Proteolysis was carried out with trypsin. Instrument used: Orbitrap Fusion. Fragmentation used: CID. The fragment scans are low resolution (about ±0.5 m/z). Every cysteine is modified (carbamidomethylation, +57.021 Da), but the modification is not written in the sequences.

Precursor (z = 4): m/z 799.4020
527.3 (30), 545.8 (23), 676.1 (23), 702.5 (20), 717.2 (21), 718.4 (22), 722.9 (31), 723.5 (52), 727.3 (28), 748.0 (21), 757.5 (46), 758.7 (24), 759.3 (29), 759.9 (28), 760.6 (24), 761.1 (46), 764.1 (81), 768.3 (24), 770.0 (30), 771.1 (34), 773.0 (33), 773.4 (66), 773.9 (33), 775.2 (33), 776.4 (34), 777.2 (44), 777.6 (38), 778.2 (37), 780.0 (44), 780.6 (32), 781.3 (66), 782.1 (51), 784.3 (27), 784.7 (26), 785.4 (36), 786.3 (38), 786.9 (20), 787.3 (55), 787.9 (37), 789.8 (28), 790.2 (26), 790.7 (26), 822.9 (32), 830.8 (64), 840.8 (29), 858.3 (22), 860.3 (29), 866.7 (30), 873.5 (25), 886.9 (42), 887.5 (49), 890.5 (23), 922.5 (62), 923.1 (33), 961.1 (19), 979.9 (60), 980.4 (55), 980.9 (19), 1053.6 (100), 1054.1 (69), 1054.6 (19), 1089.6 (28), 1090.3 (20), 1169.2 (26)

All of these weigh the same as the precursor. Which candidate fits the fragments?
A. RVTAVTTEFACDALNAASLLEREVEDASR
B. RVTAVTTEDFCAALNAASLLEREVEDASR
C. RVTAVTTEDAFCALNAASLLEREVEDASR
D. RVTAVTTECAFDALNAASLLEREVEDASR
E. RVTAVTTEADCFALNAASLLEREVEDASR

Candidate D. b and y ions matched to peaks: 21 for A, 20 for B, 21 for C, 23 for D and 21 for E.

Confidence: 0.99
Explained peaks: 527.3 b5 | 545.8 y9++ or b10++ | 676.1 y6 or b12++ | 702.5 y12++ | 768.3 b14++ | 773.4 y14++ | 780.0 y21+++ | 822.9 y22+++ | 830.8 y15++ | 840.8 b23+++ | 858.3 b8 | 886.9 y16++ | 922.5 y17++ | 979.9 y18++ | 1089.6 b10 | 1169.2 y21++